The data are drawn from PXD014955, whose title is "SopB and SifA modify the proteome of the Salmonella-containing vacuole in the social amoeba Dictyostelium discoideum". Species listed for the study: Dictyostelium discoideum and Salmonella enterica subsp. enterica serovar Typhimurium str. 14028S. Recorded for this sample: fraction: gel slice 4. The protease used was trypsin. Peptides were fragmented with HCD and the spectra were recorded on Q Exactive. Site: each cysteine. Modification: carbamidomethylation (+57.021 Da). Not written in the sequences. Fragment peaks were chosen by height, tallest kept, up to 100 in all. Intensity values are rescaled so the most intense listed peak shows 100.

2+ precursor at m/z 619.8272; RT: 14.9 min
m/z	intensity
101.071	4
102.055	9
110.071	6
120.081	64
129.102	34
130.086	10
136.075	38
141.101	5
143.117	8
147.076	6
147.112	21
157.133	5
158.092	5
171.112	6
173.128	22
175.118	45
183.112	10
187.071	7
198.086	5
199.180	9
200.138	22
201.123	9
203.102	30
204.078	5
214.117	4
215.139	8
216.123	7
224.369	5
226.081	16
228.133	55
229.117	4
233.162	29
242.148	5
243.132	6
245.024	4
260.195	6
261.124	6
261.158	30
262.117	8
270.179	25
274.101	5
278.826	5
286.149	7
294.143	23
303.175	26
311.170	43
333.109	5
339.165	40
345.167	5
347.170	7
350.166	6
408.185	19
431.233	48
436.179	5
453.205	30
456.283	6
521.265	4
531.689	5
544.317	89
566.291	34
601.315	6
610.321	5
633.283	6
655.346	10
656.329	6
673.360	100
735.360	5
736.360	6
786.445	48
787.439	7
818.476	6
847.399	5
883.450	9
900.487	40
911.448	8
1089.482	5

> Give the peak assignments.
[(101.071, "immonium Q"), (102.055, "immonium E"), (158.092, "y1-NH3"), (175.118, "y1"), (198.086, "a2"), (200.138, "internal-NI-CO"), (215.139, "internal-LE-CO"), (226.081, "b2"), (228.133, "internal-NI"), (242.148, "internal-LQ"), (243.132, "internal-LE"), (286.149, "y2-NH3"), (303.175, "y2"), (311.170, "a3"), (339.165, "b3"), (431.233, "y3"), (436.179, "b4-NH3"), (453.205, "b4"), (544.317, "y4"), (566.291, "b5"), (655.346, "y5-H2O"), (656.329, "y5-NH3"), (673.360, "y5"), (786.445, "y6"), (883.450, "y7-NH3"), (900.487, "y7")]

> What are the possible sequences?
[-17.0265]-QNINLELQQR (confidence 0.99)

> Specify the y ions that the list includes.
y1, y2, y3, y4, y5, y6 and y7.

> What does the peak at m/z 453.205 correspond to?
For m/z 453.205, the assignment is b4: the first 4 residues (QNIN), charge 1+.

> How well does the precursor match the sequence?
Expected m/z 619.8280; deviation -1.3 ppm.